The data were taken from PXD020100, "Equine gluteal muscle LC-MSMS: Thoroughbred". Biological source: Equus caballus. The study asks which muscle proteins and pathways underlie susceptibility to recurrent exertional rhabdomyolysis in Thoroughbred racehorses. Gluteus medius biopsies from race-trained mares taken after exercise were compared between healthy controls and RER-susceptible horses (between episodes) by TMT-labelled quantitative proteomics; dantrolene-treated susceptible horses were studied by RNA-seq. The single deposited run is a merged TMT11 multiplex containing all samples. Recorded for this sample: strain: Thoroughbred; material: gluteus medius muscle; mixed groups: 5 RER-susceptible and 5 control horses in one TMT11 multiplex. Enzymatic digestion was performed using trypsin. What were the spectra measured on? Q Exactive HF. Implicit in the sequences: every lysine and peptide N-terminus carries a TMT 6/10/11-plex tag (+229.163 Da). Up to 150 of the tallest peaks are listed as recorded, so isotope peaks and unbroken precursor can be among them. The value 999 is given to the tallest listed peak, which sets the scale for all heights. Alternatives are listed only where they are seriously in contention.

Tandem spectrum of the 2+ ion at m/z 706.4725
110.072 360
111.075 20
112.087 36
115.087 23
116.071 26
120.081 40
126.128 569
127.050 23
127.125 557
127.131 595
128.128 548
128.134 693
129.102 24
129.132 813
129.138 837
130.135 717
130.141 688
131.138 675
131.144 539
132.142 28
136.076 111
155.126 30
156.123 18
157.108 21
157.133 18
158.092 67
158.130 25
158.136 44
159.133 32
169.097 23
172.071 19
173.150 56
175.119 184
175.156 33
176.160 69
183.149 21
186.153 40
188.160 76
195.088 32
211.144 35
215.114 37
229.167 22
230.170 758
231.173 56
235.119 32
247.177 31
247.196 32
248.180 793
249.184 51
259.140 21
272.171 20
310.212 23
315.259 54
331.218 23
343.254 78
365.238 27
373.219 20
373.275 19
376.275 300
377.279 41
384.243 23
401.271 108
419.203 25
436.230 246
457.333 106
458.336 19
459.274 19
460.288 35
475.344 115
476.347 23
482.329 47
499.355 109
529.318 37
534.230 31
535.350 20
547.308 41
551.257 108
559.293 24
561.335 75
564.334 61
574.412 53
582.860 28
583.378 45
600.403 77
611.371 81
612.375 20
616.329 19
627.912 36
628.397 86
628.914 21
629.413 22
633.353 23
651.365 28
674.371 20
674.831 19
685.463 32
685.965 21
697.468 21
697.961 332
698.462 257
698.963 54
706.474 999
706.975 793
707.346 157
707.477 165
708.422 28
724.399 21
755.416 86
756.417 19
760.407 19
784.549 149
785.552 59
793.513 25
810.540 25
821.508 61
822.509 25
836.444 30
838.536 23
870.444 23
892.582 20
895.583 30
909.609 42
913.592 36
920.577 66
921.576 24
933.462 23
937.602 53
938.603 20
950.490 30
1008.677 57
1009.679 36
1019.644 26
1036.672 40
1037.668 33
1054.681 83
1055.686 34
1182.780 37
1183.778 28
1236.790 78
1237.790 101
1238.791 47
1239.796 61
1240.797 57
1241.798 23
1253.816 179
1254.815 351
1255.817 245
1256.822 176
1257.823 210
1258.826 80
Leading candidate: LREPLVVK
P(correct): 0.99
Mods: only the fixed ones
Error: -1.7 ppm
Intensity explained: 68%
Neutral mass: 1410.930 Da
Residues whose order the peaks leave open: P4-L5
Interpreted peaks: imm. R-NH3 = 112.087 | reporter = 126.128 | reporter = 127.125 | reporter = 127.131 | reporter = 128.128 | reporter = 128.134 | reporter = 129.132 | reporter = 129.138 | reporter = 130.135 | reporter = 130.141 | reporter = 131.138 | reporter = 131.144 | reporter M+1 = 132.142 | tag ion = 230.170 | tag ion M+1 = 231.173 | internal-PLV = 310.212 | a1 = 315.259 | b1 = 343.254 | y1 = 376.275 | y1 M+1 = 377.279 | y2-H2O = 457.333 | y2-H2O M+1 = 458.336 | y2 = 475.344 | y2 M+1 = 476.347 | b2-NH3 = 482.329 | b2 = 499.355 | y7 2+ = 535.350 | y3 = 574.412 | a3 = 600.403 | b3-NH3 = 611.371 | b3-NH3 M+1 = 612.375 | b3 = 628.397 | parent-H2O 2+ = 697.468 | parent-NH3 2+ = 697.961 | parent-NH3 2+ M+1 = 698.462 | parent-NH3 2+ M+2 = 698.963 | parent 2+ = 706.474 | parent 2+ M+1 = 706.975 | parent 2+ M+2 = 707.477 | b4-NH3 = 708.422 | y5 = 784.549 | y5 M+1 = 785.552 | a5 = 810.540 | b5-NH3 = 821.508 | b5-NH3 M+1 = 822.509 | b5 = 838.536 | y6-H2O = 895.583 | a6 = 909.609 | y6 = 913.592 | b6-NH3 = 920.577 | b6-NH3 M+1 = 921.576 | b6 = 937.602 | b6 M+1 = 938.603 | a7 = 1008.677 | a7 M+1 = 1009.679 | b7-NH3 = 1019.644 | b7 = 1036.672 | b7 M+1 = 1037.668